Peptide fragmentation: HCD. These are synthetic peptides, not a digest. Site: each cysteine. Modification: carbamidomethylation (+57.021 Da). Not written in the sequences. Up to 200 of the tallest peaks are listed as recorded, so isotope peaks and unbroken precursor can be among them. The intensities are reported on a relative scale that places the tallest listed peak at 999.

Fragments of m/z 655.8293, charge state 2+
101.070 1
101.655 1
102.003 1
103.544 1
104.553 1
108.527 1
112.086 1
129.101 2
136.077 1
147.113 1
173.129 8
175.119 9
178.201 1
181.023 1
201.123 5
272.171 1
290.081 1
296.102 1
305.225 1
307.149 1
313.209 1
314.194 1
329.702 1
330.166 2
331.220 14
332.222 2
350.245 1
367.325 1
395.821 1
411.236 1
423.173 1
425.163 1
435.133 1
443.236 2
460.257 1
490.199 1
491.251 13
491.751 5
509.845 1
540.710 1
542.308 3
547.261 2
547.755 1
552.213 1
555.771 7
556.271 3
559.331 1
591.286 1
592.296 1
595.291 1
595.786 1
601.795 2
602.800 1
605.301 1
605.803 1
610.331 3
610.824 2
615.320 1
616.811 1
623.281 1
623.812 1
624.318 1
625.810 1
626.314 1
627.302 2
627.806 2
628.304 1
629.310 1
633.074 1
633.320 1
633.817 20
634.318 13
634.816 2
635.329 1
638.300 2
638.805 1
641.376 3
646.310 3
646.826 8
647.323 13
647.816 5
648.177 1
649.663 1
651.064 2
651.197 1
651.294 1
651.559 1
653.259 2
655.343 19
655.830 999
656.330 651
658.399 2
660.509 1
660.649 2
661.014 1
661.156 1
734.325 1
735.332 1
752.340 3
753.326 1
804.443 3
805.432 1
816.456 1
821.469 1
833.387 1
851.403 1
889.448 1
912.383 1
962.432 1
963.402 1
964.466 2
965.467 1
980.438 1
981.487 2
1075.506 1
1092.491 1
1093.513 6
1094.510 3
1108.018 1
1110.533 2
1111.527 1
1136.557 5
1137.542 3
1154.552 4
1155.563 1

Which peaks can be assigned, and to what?
ion	m/z
p(2+)	655.830
p(2+) 13C	656.330
y2	331.220
y7(2+)	491.251
p-17(2+)	647.323
y1	175.119
a2	173.129
p-18(2+)	646.826
y8(2+)	555.771
y8-17	1093.513
y7(2+) 13C	491.751
b2	201.123
b9	1136.557
y5-17	641.376
y8(2+) 13C	556.271
y4-17	542.308
b6	752.340
y6-17	804.443
y8-17 13C	1094.510
y8-17(2+)	547.261
y7-17	964.466
y8	1110.533
y3-17	443.236
y7	981.487
y5	658.399
b3	330.166
y2 13C	332.222
b5	653.259
y2-18	313.209
b8	980.438
b6-18	734.325
y9(2+) 13C	605.803
b4	490.199
y4	559.331
b7-18	833.387
imm. R-17	112.086
b8-18	962.432
b7	851.403
y9(2+)	605.301
y6	821.469
y3	460.257
internal CYV	423.173
y8 13C	1111.527
y7-17 13C	965.467
b6-18 13C	735.332
internal EC	290.081
internal VECY	552.213
y6(2+)	411.236
y5(2+)	329.702
y2-17	314.194
imm. Y	136.077

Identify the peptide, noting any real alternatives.
TVECYVVERR
ID confidence: 99%
Other contenders: none in contention

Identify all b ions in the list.
b2, b3, b4, b5, b6, b7, b8 and b9.

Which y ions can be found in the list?
y1, y2, y3, y4, y5, y6, y7, y8 and y9.

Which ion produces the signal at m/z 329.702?
The identity of the m/z 329.702 peak is y5(2+): the last 5 residues (VVERR), charge 2+.

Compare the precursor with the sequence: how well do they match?
The m/z calculates to 655.8297, so the error is -0.6 ppm.